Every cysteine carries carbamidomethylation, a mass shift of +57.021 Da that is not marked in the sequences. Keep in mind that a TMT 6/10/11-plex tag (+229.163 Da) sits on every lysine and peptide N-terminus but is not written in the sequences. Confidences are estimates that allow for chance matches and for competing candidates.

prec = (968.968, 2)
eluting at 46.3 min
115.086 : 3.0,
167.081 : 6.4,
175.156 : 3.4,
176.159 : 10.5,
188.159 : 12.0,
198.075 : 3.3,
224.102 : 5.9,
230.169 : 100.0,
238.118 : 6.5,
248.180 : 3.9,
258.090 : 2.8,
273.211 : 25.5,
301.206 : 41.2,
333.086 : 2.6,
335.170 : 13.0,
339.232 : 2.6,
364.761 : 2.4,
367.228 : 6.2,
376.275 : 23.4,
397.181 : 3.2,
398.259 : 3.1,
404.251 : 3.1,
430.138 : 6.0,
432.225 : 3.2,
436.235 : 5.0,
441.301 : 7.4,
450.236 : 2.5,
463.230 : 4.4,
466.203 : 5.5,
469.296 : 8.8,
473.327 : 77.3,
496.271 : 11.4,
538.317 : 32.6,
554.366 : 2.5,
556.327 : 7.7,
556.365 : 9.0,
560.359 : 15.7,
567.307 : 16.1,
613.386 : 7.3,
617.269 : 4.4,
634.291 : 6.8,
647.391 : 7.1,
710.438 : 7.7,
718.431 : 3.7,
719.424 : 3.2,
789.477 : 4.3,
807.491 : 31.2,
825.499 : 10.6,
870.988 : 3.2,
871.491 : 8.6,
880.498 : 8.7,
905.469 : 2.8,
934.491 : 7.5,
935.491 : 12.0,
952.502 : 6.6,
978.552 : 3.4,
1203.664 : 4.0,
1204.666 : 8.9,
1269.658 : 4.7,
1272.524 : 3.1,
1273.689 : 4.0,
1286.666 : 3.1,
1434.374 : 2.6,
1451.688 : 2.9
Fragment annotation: 230.17 is whole tag | 273.21 is a1 | 301.21 is b1 | 376.28 is y1 | 397.18 is int. PGAGN | 398.26 is b2 | 441.30 is a3 | 469.30 is b3 | 473.33 is y2 | 538.32 is b4-H3PO4 | 556.37 is y3-H3PO4 | 613.39 is y4-H3PO4 | 710.44 is y5-H3PO4 | 807.49 is y6-H3PO4 | 905.47 is y6 | 934.49 is b9-H3PO4 | 978.55 is y8-H3PO4 | 1203.66 is y11-H3PO4
Candidate sequences:
* APAS[Phospho]PGAGNPPGT[Phospho]PK (0.99)
Elemental formula: C73[13C]8H133N19[15N]2O29P2
Calculated monoisotopic mass: 1935.9262 Da
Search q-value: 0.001
Species: Homo sapiens
Measured neutral mass: 1935.921 Da
Residues the ladder does not order: S4-N9, P10-T13

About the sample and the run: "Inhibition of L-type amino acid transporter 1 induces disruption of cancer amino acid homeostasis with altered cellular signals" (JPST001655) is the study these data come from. Species of origin: Homo sapiens. The sample: material: biliary tract cancer cells; strain: KKU-055; time: 30 min; extract: Fe(III)-IMAC phosphopeptide enrichment. Proteolysis: trypsin. Instrument: Q Exactive.